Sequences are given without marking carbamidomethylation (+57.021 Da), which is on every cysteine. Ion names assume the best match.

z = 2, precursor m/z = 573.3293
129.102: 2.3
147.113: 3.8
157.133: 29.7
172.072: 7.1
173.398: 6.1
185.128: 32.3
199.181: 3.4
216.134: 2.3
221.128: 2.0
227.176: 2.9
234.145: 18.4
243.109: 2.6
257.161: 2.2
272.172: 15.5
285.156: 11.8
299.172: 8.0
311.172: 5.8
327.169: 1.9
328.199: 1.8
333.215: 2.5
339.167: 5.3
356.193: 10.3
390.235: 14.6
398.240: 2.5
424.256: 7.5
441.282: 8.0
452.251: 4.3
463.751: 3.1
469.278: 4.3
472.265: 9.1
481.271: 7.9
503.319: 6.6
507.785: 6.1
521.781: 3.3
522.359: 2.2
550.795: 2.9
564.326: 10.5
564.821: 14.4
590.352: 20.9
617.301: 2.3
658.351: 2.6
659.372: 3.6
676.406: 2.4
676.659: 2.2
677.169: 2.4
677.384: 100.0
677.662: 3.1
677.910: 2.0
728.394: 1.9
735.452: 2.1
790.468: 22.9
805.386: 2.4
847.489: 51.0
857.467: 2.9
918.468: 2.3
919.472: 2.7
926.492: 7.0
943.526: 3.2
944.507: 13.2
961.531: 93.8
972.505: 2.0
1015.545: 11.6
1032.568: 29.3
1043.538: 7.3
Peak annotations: 147.11 y1 +K | 234.15 y2 +S | 333.22 y3 +V | 390.24 y4 +G | 503.32 y5 +L | 590.35 y6 +S | 677.38 y7 +S | 790.47 y8 +L | 847.49 y9 +G | 961.53 y10 +N | 481.27 y10++ | 1032.57 y11 +A | 185.13 b2 +LA | 299.17 b3 +N | 356.19 b4 +G | 469.28 b5 +L | 129.10 y1-H2O | 216.13 y2-H2O | 659.37 y7-H2O | 943.53 y10-H2O | 944.51 y10-NH3 | 472.27 y10-H2O++ | 1015.55 y11-NH3 | 507.79 y11-H2O++ | 339.17 b4-NH3 | 452.25 b5-NH3 | 157.13 a2 | 328.20 a4 | 441.28 a5 | 564.33 prec-H2O++ | 564.82 prec-NH3++ | 172.07 int NG | 243.11 int ANG | 285.16 int NGL
What it could be:
#1 LANGLSSLGVSK (confident)
PTMs: none
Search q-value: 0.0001
Observed mass: 1144.644 Da
Residues whose order the peaks leave open: none

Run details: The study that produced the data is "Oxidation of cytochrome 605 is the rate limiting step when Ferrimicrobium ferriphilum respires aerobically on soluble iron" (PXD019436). The sample was sourced from Ferrimicrobium acidiphilum DSM 19497. Sample details: run type: fraction series; strain: DSM 19497; material: cells; fraction: basic reverse phase fraction 11. Protease for the digest: trypsin. Instrument and fragmentation method: Orbitrap Fusion, HCD.